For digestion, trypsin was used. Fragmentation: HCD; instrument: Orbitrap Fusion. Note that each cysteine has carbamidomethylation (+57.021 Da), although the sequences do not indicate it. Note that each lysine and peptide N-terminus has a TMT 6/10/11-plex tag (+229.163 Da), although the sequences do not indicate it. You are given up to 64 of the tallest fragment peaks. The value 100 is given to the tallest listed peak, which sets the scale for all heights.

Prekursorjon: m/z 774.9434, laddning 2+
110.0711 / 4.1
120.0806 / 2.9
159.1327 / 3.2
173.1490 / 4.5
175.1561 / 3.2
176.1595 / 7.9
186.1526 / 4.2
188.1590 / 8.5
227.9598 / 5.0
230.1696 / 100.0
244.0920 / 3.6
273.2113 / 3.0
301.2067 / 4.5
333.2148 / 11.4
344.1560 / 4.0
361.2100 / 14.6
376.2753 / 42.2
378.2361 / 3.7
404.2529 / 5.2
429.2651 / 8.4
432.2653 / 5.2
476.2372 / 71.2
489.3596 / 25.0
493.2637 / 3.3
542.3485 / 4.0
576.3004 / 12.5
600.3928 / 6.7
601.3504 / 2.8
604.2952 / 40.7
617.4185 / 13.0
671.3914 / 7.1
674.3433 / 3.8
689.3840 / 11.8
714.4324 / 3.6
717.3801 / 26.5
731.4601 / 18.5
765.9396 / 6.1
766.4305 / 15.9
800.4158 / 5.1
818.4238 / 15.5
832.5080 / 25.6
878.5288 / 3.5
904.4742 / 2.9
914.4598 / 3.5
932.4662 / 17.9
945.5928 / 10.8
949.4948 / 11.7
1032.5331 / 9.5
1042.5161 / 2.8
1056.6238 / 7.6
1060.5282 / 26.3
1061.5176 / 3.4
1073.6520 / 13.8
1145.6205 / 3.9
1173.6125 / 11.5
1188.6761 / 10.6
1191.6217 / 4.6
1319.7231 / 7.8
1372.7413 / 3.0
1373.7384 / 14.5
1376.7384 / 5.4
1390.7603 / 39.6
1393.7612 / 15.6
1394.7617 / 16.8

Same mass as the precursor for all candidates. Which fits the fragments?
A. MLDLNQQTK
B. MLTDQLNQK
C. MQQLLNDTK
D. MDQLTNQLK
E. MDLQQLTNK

The peptide is MDQLTNQLK (D). Matching b and y ions: 4 for A, 6 for B, 4 for C, 16 for D and 8 for E.

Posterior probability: 0.99
Matched peaks: 376.28 [y1]; 489.36 [y2]; 617.42 [y3]; 731.46 [y4]; 832.51 [y5]; 945.59 [y6]; 1073.65 [y7]; 1188.68 [y8]; 361.21 [b1]; 476.24 [b2]; 604.30 [b3]; 717.38 [b4]; 818.42 [b5]; 932.47 [b6]; 1060.53 [b7]; 1173.61 [b8]; 600.39 [y3-17]; 714.43 [y4-17]; 1056.62 [y7-17]; 800.42 [b5-18]; 914.46 [b6-18]; 1042.52 [b7-18]; 333.21 [a1]; 576.30 [a3]; 689.38 [a4]; 904.47 [a6]; 1032.53 [a7]; 1145.62 [a8]; 765.94 [parent-18^2]; 766.43 [parent-17^2]; 244.09 [internal DQ]; 344.16 [internal TNQ]; 230.17 [cleaved tag]